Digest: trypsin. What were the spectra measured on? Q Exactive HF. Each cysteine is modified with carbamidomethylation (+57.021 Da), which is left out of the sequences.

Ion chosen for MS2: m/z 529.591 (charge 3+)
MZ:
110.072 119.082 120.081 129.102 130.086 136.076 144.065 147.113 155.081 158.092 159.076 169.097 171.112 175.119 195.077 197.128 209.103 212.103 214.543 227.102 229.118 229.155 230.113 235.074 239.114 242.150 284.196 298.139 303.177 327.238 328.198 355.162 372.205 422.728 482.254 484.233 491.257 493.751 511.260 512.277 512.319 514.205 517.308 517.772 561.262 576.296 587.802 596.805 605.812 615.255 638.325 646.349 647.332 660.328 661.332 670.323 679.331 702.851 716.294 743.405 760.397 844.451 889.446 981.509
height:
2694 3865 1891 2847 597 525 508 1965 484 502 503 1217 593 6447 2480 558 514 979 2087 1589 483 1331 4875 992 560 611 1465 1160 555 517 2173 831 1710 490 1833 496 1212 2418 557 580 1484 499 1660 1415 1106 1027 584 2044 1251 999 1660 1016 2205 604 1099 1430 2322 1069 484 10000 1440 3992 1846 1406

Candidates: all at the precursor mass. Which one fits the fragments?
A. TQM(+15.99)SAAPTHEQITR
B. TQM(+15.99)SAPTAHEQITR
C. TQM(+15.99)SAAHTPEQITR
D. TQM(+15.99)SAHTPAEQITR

TQM(+15.99)SAAHTPEQITR, choice C.

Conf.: secure, 99%
Peak assignments:
110.072,imm. H
158.092,y1-NH3
159.076,internal SA
175.119,y1
209.103,internal AH
212.103,b2-H2O
227.102,internal PE
230.113,b2
235.074,internal M(+15.99)S
239.114,internal HT
242.150,internal QI
355.162,internal PEQ
372.205,y6^2
422.728,y7^2
482.254,y8-H2O^2
491.257,y8^2
517.308,y4
517.772,y9-H2O^2
596.805,y11-H2O^2
605.812,y11^2
646.349,y5
647.332,y12-CH4SO^2
670.323,y12-H2O^2
679.331,y12^2
743.405,y6
844.451,y7
981.509,y8